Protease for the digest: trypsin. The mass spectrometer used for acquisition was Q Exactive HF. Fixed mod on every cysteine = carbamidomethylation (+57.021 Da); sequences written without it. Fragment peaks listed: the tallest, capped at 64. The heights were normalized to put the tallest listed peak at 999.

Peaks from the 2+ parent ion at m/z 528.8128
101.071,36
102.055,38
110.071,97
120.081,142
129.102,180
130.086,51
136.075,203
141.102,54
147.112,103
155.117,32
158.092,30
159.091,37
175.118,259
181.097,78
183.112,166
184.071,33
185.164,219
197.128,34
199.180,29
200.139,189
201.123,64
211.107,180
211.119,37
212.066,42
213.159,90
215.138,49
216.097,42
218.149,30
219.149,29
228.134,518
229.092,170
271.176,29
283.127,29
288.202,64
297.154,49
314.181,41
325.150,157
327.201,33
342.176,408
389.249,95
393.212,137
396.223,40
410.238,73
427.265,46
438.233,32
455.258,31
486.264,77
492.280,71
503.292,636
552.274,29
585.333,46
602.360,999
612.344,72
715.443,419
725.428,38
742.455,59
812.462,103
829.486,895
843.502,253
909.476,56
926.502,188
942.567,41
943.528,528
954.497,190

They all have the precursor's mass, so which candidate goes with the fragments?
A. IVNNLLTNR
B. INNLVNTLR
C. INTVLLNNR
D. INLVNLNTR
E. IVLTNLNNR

B, peptide INNLVNTLR. Counting the matched b and y ions gives 5 for A, 11 for B, 4 for C, 5 for D and 3 for E.

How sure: near certain
Explained peaks: 158.092 is y(1)-NH3, 175.118 is y(1), 185.164 is internal LV-CO, 197.128 is internal TL-H2O, 200.139 is a(2), 211.107 is b(2)-NH3, 213.159 is internal LV, 215.138 is internal TL, 216.097 is internal NT, 228.134 is b(2), 229.092 is internal NN, 271.176 is y(2)-NH3, 288.202 is y(2), 314.181 is a(3), 325.150 is b(3)-NH3, 327.201 is internal NLV, 342.176 is b(3), 389.249 is y(3), 427.265 is a(4), 438.233 is b(4)-NH3, 455.258 is b(4), 486.264 is y(4)-NH3, 503.292 is y(4), 585.333 is y(5)-NH3, 602.360 is y(5), 715.443 is y(6), 812.462 is y(7)-NH3, 829.486 is y(7), 926.502 is y(8)-NH3, 943.528 is y(8)